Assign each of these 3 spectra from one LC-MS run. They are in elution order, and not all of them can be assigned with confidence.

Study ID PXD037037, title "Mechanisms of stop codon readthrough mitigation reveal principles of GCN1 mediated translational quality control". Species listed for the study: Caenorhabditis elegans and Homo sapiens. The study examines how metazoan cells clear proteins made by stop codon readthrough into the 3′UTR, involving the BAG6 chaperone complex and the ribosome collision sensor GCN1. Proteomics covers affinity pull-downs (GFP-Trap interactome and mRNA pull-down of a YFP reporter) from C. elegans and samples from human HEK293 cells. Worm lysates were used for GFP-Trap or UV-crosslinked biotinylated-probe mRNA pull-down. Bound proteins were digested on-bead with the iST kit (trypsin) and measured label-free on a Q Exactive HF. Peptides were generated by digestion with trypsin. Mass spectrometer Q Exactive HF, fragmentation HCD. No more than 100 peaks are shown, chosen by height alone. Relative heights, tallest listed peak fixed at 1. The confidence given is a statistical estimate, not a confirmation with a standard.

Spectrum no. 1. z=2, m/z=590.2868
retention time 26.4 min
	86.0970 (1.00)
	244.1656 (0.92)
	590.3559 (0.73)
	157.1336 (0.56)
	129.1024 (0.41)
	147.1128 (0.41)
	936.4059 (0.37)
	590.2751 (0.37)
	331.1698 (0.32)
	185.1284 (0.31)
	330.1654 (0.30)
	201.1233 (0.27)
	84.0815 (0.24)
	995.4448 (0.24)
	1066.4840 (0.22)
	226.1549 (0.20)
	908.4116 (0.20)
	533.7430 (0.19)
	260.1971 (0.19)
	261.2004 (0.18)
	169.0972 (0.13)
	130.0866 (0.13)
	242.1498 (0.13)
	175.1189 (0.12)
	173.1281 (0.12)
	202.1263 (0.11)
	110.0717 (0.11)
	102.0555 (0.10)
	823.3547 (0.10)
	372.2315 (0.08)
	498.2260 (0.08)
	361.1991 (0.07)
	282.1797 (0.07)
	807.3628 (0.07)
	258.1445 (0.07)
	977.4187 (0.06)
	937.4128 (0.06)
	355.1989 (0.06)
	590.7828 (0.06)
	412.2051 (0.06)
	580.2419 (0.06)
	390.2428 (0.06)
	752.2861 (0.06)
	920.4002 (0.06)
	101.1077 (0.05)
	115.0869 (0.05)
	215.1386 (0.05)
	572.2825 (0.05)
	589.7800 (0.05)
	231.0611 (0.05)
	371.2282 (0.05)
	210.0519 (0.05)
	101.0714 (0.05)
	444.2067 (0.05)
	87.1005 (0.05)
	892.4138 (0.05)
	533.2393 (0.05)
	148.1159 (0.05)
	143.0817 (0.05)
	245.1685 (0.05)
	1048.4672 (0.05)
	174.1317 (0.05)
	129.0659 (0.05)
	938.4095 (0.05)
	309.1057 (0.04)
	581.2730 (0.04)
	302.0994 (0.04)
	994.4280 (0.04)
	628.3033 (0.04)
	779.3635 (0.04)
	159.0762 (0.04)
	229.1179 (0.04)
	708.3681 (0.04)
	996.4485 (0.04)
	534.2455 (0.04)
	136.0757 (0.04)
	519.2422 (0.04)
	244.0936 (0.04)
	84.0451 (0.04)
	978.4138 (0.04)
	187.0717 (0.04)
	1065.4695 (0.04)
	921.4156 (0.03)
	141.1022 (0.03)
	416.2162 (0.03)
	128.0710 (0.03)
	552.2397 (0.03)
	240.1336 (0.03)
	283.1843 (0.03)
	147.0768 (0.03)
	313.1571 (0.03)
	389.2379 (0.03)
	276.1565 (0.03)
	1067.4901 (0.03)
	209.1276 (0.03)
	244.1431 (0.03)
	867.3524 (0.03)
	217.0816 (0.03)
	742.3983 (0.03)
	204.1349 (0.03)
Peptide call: none found

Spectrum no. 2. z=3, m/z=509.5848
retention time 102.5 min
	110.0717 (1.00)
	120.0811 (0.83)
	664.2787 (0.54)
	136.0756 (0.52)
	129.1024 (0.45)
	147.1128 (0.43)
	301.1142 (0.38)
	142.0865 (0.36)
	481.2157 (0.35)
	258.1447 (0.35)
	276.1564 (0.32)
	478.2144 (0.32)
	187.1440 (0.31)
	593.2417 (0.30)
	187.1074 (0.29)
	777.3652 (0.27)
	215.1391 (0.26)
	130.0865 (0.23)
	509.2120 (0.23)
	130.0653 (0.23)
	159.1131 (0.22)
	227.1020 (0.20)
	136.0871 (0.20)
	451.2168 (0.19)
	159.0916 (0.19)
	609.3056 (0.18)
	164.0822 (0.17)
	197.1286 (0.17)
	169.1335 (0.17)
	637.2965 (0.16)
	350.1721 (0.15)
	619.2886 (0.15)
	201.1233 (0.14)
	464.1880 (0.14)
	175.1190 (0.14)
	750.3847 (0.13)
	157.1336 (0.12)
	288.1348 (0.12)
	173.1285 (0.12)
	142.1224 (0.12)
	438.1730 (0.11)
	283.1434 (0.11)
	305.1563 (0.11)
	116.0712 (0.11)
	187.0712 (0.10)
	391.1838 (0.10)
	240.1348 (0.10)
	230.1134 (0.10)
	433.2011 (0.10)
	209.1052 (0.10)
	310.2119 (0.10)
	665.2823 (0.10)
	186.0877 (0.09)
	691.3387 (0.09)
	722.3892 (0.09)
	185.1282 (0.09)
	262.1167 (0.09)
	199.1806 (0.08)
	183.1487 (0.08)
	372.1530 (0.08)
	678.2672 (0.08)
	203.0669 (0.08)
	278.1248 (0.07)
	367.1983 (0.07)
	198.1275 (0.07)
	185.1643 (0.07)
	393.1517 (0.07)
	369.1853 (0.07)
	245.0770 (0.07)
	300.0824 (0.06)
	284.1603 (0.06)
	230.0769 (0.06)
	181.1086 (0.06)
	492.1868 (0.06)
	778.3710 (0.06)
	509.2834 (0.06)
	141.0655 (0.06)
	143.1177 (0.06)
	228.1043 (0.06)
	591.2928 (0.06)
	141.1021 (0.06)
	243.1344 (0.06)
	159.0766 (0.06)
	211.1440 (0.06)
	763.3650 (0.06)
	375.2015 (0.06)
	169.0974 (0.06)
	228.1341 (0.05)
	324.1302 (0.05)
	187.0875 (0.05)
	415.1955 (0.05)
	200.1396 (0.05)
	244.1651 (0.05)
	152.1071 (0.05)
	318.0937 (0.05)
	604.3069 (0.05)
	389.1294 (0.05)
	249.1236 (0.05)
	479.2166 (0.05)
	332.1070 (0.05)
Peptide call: K[Carboxymethyl]YTWILADSDEK (leaning)
Annotation: 147.1128 (y1), 276.1564 (y2), 391.1838 (y3), 478.2144 (y4), 593.2417 (y5), 664.2787 (y6), 777.3652 (y7), 350.1721 (b2), 451.2168 (b3), 637.2965 (b4), 750.3847 (b5), 129.1024 (y1-H2O), 130.0865 (y1-NH3), 258.1447 (y2-H2O), 187.0875 (y3-H2O²⁺), 324.1302 (y6-NH3²⁺), 433.2011 (b3-H2O), 619.2886 (b4-H2O), 159.1131 (a1), 609.3056 (a4), 722.3892 (a5), 300.0824 (internal DSD-H2O), 318.0937 (internal DSD), 332.1070 (internal SDE), 389.1294 (internal ADSD), 136.0756 (Imm-Y), 159.0916 (Imm-W), 479.2166 (y4 13C), 665.2823 (y6 13C), 778.3710 (y7 13C)

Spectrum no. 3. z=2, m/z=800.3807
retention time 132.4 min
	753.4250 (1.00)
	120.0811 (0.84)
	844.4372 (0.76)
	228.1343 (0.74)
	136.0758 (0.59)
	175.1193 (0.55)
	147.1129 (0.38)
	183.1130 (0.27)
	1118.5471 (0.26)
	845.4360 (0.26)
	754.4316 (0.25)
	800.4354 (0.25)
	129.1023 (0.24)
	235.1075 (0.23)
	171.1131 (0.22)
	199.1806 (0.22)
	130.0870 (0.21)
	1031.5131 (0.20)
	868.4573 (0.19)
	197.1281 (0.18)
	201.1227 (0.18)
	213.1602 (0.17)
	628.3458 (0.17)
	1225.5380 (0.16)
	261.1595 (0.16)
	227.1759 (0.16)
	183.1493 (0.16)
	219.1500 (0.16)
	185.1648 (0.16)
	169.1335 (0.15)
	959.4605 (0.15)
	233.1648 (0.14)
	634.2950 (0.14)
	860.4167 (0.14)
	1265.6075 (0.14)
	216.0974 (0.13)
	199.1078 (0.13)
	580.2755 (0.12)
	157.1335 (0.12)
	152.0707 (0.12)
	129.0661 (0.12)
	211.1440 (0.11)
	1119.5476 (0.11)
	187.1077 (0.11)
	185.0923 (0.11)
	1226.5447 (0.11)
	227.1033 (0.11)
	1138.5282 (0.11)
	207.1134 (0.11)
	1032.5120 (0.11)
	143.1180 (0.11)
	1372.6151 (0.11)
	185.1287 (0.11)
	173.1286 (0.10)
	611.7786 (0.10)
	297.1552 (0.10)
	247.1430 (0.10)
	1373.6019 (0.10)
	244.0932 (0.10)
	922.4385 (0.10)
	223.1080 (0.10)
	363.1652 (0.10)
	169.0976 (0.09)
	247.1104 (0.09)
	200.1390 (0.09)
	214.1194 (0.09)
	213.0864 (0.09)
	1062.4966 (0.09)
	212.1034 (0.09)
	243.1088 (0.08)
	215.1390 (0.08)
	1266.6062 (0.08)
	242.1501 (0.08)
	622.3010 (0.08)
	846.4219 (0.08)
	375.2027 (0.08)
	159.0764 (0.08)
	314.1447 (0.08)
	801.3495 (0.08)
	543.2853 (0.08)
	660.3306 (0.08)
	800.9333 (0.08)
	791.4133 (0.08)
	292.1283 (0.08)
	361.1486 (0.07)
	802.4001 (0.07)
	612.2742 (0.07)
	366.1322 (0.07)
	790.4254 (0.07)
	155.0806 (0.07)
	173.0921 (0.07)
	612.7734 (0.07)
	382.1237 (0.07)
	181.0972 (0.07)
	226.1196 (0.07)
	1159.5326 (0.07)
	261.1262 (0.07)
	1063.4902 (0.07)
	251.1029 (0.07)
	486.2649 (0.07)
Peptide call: none found